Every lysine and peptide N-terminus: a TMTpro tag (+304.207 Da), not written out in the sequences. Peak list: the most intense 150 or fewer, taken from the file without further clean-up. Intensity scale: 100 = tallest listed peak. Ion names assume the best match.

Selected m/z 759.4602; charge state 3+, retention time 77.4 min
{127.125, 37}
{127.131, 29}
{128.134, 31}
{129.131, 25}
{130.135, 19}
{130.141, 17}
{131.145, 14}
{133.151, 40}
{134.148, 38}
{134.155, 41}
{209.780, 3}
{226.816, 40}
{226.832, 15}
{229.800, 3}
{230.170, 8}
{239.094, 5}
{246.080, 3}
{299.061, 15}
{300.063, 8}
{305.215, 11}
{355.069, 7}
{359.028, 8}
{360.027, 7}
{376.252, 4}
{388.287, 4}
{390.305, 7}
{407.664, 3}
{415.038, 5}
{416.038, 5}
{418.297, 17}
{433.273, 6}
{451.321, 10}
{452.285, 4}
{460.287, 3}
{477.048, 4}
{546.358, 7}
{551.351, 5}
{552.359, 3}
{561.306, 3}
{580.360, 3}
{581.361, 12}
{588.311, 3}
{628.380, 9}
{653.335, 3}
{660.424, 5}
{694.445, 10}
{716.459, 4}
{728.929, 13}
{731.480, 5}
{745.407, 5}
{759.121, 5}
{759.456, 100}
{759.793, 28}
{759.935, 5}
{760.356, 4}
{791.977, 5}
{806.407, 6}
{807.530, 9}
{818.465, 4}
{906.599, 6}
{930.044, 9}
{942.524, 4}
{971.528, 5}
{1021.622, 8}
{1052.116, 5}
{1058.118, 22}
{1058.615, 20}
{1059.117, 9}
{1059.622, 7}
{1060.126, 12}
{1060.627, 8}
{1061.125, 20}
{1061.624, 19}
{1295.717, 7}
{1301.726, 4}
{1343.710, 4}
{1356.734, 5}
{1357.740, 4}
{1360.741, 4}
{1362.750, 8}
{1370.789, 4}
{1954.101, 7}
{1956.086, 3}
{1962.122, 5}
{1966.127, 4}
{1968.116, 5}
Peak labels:
| m/z | ion |
|---|---|
| 127.125 | reporter |
| 127.131 | reporter |
| 128.134 | reporter |
| 129.131 | reporter |
| 130.135 | reporter |
| 130.141 | reporter |
| 131.145 | reporter |
| 133.151 | reporter |
| 134.148 | reporter |
| 134.155 | reporter |
| 305.215 | cleaved tag |
| 390.305 | a1 |
| 418.297 | b1 |
| 451.321 | y1 |
| 580.360 | y2 |
| 581.361 | b2 |
| 628.380 | y5 2+ |
| 694.445 | b3 |
| 759.456 | p 3+ |
| 759.793 | p 3+ isotope |
| 791.977 | b8 2+ |
| 807.530 | b4 |
| 906.599 | b5 |
| 930.044 | y10 2+ |
| 1021.622 | b6 |
| 1370.789 | y6 |
Candidate peptides:
- LYLIVDKENEK 99%
PTMs: only the fixed ones
Formula: C86[13C]21H177N17[15N]6O29
Calculated monoisotopic mass: 2275.3609 Da
Stretches of unproven order: K7-E8

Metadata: Digestion protease: trypsin. MS used: Orbitrap Fusion Lumos.